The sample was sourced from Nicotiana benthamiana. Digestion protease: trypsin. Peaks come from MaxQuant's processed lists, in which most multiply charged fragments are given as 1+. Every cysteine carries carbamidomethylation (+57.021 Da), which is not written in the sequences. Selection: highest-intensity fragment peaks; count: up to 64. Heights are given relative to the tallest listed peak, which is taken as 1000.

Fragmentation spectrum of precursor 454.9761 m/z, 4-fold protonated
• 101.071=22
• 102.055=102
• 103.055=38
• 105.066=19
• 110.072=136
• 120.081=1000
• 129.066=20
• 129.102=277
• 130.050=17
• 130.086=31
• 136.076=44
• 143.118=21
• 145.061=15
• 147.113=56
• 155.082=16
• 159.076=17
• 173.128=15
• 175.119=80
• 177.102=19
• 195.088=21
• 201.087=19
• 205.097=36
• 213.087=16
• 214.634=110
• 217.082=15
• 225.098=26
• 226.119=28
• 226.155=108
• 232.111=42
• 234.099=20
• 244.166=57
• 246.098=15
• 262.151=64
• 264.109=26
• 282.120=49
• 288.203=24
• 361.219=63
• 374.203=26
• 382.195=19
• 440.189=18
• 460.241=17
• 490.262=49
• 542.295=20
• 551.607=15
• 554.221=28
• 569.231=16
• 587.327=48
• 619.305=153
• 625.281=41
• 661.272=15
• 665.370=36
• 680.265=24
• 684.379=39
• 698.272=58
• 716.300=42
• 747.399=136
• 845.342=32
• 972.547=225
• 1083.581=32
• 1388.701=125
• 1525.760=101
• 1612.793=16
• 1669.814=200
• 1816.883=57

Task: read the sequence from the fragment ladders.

The neutral mass of the precursor (m/z 454.9761, 4+) is 1815.875 Da.

y series (read from the C-terminus; start 19.018, water plus a proton):
y1 175.119: +156.101 = R
y2 262.151: +87.032 = S
y3 361.219: +99.068 = V
y4 490.262: +129.043 = E
y5 619.305: +129.043 = E
y6 747.399: +128.094 = K
y8 972.547: +225.148 = a gap that fits K + P (order open)
y? 1388.701: +416.154 = an open gap
y? 1525.760: +137.059 = H
y? 1612.793: +87.033 = S
y? 1669.814: +57.021 = G
How far from the last y ion to MH+? 147.07 = F

With a proton (1.007) as the starting point, the b ladder from the N-terminus reads:
b2 205.097: +204.090 = a gap that fits F + G (order open)
b? 716.300: +511.203 = an open gap
b? 845.342: +129.042 = E

Between the cleavages of b 716.300 and y 1388.701, by the precursor mass: 287.11 = a gap that fits T + W (order open)

Putting the steps together: FGSH[gap 287.11]E[gap 225.148]KEEVSR. This is not a full sequence.

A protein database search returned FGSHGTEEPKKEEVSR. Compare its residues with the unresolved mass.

The gap of 287.11 is GTE, calculated 287.112.
The gap of 225.148 is PK, calculated 225.148.
Total: 1815.875 Da calculated, 1815.875 Da from the precursor.

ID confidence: 99%
Identified fragments: 175.119 -> y1 +R; 262.151 -> y2 +S; 361.219 -> y3 +V; 490.262 -> y4 +E; 619.305 -> y5 +E; 747.399 -> y6 +K; 374.203 -> y6++; 972.547 -> y8 +PK; 1388.701 -> y12; 1525.760 -> y13 +H; 382.195 -> y13++++; 1612.793 -> y14 +S; 1669.814 -> y15 +G; 205.097 -> b2 +FG; 716.300 -> b7; 845.342 -> b8 +E; 1083.581 -> y9-H2O; 542.295 -> y9-H2O++; 177.102 -> a2; 1816.883 -> precursor; 145.061 -> internal GS; 159.076 -> internal GT; 195.088 -> internal HG; 225.098 -> internal SH; 226.155 -> internal PK; 264.109 -> internal GSH-H2O; 282.120 -> internal GSH; 102.055 -> imm E; 110.072 -> imm H; 120.081 -> imm F